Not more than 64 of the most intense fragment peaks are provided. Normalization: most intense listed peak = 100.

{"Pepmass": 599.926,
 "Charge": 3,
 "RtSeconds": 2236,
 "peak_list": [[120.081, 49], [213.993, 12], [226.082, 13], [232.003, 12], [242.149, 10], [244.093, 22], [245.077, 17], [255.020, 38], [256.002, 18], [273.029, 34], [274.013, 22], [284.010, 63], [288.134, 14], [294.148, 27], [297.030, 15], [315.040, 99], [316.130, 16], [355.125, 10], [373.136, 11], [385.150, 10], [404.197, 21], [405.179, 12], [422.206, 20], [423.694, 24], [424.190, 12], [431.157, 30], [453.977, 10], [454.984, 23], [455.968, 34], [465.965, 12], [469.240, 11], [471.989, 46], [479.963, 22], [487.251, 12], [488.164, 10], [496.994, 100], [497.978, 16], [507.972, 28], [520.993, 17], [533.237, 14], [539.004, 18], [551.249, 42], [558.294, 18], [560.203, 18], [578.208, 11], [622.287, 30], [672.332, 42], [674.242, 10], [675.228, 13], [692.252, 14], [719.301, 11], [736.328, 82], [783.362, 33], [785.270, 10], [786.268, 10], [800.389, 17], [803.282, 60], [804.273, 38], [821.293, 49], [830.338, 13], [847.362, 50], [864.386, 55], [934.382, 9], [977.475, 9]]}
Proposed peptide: EGFDENEIQNAEQM[Oxidation]K, 0.99
Mods: oxidation on M14; Molecular formula: C73H112N20O31S; Theoretical neutral mass: 1796.7523 Da; Matched intensity: 54%; Backbone bonds with an ion: 9 of 14; From protein: Polycystin-2-like protein 2 (PKD2L2, Q9NZM6); Neutral mass: 1796.756 Da; Residues the ladder does not order: E1-E5, M14-K15
Fragment matches: 736.328 is y6; 803.282 is b7-18; 864.386 is y7; 847.362 is y7-17; 120.081 is imm F; 821.293 is b7; 551.249 is y4; 672.332 is y6-64; 804.273 is b7-17; 431.157 is b4-18; 622.287 is y5; 294.148 is y2; 423.694 is y7-18^2; 244.093 is EN internal; 404.197 is y3-18; 422.206 is y3; 560.203 is b5-18; 800.389 is y7-64; 245.077 is DE internal; 316.130 is b3-18; 692.252 is b6; 533.237 is y4-18; 226.082 is EN-18 internal; 675.228 is b6-17; 405.179 is y3-17; 487.251 is y4-64; 424.190 is y7-17^2; 719.301 is y6-17; 373.136 is ENE internal; 578.208 is b5; 488.164 is DENE internal; 355.125 is ENE-18 internal; 242.149 is IQ internal; 674.242 is b6-18; 934.382 is b8; 977.475 is y8

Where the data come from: In terms of species, the sample is from Homo sapiens. Digest: trypsin. Fragmentation used: HCD.